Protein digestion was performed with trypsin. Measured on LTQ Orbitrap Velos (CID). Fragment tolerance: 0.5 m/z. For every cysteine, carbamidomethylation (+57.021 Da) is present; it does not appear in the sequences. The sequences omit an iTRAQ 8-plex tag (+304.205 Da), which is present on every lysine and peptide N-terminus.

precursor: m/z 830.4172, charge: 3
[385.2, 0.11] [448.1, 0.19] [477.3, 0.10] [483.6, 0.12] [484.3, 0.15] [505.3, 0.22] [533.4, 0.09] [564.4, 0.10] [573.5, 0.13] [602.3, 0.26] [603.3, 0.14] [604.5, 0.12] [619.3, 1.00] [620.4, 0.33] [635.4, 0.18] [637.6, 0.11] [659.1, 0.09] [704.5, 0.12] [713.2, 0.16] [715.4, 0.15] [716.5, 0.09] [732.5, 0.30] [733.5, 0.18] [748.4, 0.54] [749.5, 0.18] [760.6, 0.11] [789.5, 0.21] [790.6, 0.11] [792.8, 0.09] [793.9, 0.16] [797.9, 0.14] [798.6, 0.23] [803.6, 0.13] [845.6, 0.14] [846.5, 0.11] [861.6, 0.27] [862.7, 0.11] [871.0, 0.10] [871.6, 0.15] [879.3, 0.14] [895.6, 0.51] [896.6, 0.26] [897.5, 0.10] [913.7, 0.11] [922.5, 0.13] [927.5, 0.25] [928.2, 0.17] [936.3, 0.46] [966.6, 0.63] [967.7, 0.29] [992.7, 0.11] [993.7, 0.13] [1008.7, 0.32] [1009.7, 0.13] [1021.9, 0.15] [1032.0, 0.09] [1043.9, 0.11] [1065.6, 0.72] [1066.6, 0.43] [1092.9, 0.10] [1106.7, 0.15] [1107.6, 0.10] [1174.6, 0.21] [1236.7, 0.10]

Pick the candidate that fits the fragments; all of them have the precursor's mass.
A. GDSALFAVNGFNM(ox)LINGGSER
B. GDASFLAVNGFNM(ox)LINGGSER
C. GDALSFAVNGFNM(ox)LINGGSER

A.

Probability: 0.99
Fragment ions:
448.1,y4
505.3,y5
619.3,y6
732.5,y7
845.6,y8
1106.7,y10
713.2,y13^2
797.9,y15^2
871.6,y16^2
477.3,b2
564.4,b3
635.4,b4
748.4,b5
895.6,b6
966.6,b7
1065.6,b8
1236.7,b10
936.3,b15^2
1021.9,b17^2
602.3,y6-NH3
715.4,y7-NH3
603.3,y6-NH3+i
620.4,y6+i
716.5,y7-NH3+i
733.5,y7+i
896.6,b6+i
967.7,b7+i
1066.6,b8+i
1107.6,y10+i